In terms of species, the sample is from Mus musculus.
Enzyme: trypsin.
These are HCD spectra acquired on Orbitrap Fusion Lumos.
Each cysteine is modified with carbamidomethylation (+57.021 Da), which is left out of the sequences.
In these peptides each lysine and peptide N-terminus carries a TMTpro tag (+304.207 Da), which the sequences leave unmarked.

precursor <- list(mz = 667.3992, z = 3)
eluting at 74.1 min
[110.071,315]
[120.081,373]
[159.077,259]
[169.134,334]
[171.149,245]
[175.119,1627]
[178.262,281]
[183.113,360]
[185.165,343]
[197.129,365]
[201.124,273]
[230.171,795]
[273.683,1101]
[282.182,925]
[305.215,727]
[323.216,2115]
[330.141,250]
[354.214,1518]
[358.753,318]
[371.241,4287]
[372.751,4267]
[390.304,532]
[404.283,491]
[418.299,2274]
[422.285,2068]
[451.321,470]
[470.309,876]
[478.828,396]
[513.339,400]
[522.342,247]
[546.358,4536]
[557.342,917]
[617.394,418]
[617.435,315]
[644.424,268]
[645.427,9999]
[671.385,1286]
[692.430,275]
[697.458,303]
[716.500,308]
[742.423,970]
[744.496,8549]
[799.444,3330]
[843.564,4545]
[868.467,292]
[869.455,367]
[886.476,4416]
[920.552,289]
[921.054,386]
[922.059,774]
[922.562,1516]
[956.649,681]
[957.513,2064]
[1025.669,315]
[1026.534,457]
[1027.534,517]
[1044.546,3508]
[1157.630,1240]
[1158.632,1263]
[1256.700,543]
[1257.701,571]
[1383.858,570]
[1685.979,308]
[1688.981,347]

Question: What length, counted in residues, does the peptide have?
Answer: Residue count: 17.

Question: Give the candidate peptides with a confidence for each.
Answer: IQVVVLSASGANSVPVR
P(correct): 0.99
Not ruled out: none

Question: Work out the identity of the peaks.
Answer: 175.119 (y1), 371.241 (y3), 470.309 (y4), 557.342 (y5), 671.385 (y6), 742.423 (y7), 799.444 (y8), 886.476 (y9), 957.513 (y10), 1044.546 (y11), 1157.630 (y12), 1256.700 (y13), 418.299 (b1), 546.358 (b2), 645.427 (b3), 744.496 (b4), 843.564 (b5), 956.649 (b6), 354.214 (y3-NH3), 868.467 (y9-H2O), 869.455 (y9-NH3), 1026.534 (y11-H2O), 1025.669 (b7-H2O), 390.304 (a1), 617.435 (a3), 716.500 (a4), 159.077 (int(SA)), 169.134 (int(VP-CO)), 183.113 (int(LS-H2O)), 197.129 (int(VP)), 201.124 (int(LS)), 330.141 (int(SGAN)), 305.215 (whole tag), 1027.534 (y11-H2O isotope), 1158.632 (y12 isotope), 1257.701 (y13 isotope)

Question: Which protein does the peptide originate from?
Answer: Basement membrane-specific heparan sulfate proteoglycan core protein (Hspg2, E9PZ16), residues 2037 to 2053.

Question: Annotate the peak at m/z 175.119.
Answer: The peak at m/z 175.119 is y1: the last residue (R), charge 1+.

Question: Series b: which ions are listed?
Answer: b1, b2, b3, b4, b5 and b6.